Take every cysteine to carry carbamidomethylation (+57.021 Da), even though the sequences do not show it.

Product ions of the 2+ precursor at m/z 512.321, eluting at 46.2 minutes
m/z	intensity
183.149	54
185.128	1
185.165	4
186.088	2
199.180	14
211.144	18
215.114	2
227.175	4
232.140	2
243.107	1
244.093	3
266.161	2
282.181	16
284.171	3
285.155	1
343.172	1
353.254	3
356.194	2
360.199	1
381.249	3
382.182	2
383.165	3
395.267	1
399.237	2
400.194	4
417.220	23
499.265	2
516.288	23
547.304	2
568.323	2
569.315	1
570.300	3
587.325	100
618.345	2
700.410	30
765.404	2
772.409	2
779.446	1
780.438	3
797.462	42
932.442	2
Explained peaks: {"232.140": "y2 +GR", "360.199": "y3 +Q", "417.220": "y4 +G", "516.288": "y5 +V", "587.325": "y6 +A", "700.410": "y7 +I", "797.462": "y8 +P", "399.237": "y8^2+", "227.175": "b2 +LL", "215.114": "y2-NH3", "343.172": "y3-NH3", "400.194": "y4-NH3", "499.265": "y5-NH3", "570.300": "y6-NH3", "780.438": "y8-NH3", "199.180": "a2", "183.149": "int LP-CO", "185.128": "int IA", "186.088": "int GQ", "211.144": "int LP", "243.107": "int GQG", "282.181": "int PIA", "285.155": "int VGQ", "356.194": "int AVGQ", "381.249": "int PIAV", "395.267": "int LPIA"}
Putative peptide: LLPIAVGQGR
Confidence in the match: 99%
Other candidates: none in contention
PTMs: none
Explained intensity: 91%
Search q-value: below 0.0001
Protein: Uncharacterized protein (LMXM_04_0690, E9AK52)
Position in protein: 176-185
Species: Leishmania mexicana
Stretches of unproven order: G9-R10

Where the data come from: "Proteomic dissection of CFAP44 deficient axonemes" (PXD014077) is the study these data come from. Source species: Leishmania mexicana MHOM/GT/2001/U1103. Experimental condition: strain: MHOM/GT/2001/U1103 Cas9 T7; material: flagellar skeletons (axonemes) of promastigotes; genotype: parental (Cas9 T7); extract: detergent- and salt-insoluble flagellar skeleton fraction. Proteolysis was carried out with trypsin. Instrument used: Q Exactive. Fragmentation used: HCD.